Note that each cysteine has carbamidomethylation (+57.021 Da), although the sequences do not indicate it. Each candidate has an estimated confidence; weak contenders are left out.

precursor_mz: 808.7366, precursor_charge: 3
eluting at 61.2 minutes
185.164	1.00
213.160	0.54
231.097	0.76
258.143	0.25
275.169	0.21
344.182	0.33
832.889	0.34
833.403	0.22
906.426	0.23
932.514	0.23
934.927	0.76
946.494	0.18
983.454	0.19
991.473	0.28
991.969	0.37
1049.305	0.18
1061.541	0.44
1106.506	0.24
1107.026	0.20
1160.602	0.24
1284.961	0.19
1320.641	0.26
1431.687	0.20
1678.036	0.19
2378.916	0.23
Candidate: IVTELGFSEQCVEEAKDTIQK [high, 99%]
Mods: only the fixed ones | Molecular formula: C104H170N26O38S | Theoretical neutral mass: 2423.1890 Da | Precursor mass error: -0.4 ppm | Explained intensity: 81% | Bond coverage: 10 of 20 | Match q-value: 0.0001 | Source protein: Succinate--CoA ligase [ADP-forming] subunit beta, mitochondrial (ASPBRDRAFT_165149, A0A1L9UZ11) | Protein positions: 202-222 | Species: Aspergillus brasiliensis | Residues the ladder does not order: I1-V2, T3-E4, S8-Q10, E14-I19, Q20-K21
Interpreted peaks: 185.164 (a2), 213.160 (b2), 231.097 (int(TE)), 258.143 (y2-NH3), 275.169 (y2), 344.182 (int(TEL)), 832.889 (y14^2+), 906.426 (y15^2+), 932.514 (y8), 934.927 (y16^2+), 991.473 (y17^2+), 991.969 (y17^2+ 13C), 1061.541 (y9), 1106.506 (y19^2+), 1160.602 (y10), 1320.641 (y11), 1431.687 (y12-NH3)

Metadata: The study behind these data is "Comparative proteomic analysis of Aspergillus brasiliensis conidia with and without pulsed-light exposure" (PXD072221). Species of origin: Aspergillus brasiliensis CBS 101740. The sample: strain: CBS 101740; material: conidia; treatment: untreated control; dose: 0 J/cm2. Digestion: trypsin. Instrument: Q Exactive HF.